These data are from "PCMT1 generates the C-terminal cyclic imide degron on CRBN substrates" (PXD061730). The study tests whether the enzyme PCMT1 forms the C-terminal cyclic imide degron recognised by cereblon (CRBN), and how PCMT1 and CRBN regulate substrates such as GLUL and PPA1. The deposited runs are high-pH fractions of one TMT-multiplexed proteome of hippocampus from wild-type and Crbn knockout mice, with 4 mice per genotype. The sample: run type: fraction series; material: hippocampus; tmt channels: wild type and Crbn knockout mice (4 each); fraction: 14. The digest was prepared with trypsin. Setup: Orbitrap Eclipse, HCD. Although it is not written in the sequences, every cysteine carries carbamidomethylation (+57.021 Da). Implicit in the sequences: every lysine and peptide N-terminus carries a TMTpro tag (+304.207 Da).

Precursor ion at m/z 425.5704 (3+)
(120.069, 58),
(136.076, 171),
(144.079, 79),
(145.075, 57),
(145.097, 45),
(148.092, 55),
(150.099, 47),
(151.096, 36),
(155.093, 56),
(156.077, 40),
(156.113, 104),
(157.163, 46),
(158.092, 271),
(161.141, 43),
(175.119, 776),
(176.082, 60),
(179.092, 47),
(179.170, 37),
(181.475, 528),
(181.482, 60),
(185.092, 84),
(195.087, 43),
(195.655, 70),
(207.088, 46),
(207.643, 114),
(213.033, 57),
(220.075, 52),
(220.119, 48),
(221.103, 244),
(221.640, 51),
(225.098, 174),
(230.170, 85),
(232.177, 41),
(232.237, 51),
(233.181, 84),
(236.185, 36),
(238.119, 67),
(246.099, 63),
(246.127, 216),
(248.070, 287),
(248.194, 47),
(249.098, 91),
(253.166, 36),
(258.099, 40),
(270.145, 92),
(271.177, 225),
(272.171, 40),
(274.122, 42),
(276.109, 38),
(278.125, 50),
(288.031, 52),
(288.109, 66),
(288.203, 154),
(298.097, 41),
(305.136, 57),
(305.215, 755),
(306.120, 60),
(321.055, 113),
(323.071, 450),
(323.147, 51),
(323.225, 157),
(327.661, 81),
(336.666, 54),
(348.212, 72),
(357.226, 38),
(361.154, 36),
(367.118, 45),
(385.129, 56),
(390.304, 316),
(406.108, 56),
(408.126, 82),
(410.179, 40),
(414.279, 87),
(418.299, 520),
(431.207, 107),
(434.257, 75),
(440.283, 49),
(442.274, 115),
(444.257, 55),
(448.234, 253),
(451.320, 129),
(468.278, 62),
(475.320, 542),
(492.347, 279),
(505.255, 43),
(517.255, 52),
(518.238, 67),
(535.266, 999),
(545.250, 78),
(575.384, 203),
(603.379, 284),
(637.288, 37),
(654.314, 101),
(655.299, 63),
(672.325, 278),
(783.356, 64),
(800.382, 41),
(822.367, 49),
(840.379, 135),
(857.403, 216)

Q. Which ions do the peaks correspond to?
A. y1 = 175.119, y2 = 288.203, y3 = 448.234, y4 = 535.266, y5 = 672.325, y5^2+ = 336.666, y6 = 800.382, y7 = 857.403, b1 = 418.299, b2 = 475.320, b3 = 603.379, y1-17 = 158.092, y2-17 = 271.177, y3-17 = 431.207, y4-18 = 517.255, y4-17 = 518.238, y5-18 = 654.314, y5-17 = 655.299, y5-18^2+ = 327.661, y6-17 = 783.356, y7-17 = 840.379, a1 = 390.304, a3 = 575.384, internal-HS-18 = 207.088, internal-SC-28 = 220.075, internal-HS = 225.098, internal-CL-28 = 246.127, internal-SC = 248.070, internal-CL = 274.122, internal-GQH = 323.147, internal-SCL = 361.154, internal-HSC-18 = 367.118, internal-HSC = 385.129, internal-GQHS = 410.179, whole tag = 305.215

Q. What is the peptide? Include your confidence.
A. LGQHSCLR (99%)

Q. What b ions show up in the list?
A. b1, b2 and b3.